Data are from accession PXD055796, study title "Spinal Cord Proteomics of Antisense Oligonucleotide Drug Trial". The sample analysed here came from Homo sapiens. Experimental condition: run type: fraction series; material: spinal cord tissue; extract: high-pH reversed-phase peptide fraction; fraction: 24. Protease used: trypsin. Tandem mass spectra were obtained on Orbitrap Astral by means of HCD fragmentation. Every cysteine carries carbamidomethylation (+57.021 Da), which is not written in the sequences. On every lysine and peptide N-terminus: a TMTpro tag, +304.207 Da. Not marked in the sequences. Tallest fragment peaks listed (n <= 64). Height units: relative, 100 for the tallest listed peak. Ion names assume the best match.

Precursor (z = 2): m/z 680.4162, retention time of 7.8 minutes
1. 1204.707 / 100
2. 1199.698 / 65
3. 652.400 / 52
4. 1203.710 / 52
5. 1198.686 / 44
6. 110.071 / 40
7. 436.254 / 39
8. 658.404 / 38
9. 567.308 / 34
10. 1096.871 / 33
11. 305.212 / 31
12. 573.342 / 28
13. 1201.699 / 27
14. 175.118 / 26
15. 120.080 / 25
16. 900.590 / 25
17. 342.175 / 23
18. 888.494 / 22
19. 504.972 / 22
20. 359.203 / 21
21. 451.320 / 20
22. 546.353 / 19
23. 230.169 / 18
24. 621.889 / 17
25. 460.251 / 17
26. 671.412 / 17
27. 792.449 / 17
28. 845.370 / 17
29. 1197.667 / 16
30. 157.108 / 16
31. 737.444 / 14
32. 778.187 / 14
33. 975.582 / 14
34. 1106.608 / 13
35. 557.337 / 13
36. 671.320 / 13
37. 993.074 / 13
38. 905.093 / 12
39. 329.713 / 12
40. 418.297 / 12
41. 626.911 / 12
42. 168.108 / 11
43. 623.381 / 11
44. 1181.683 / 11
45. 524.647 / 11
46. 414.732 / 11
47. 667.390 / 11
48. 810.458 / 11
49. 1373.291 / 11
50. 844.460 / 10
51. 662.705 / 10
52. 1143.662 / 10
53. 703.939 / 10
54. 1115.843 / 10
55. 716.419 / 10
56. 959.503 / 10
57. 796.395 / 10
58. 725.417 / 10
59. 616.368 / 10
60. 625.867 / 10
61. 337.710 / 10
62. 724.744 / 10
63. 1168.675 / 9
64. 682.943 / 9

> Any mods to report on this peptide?
The answer is no.

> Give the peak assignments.
y1 +R: 175.118
y3 +PS: 359.203
y4 +T: 460.251
y5 +L: 573.342
b1 +L: 418.297
b2 +Q: 546.353
b5 +QLL: 900.590
y1-H2O: 157.108
y3-NH3: 342.175
b8-NH3: 1168.675
p-H2O²⁺: 671.412
tag ion: 305.212

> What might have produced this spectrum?
LQQLLTPSR [0.99]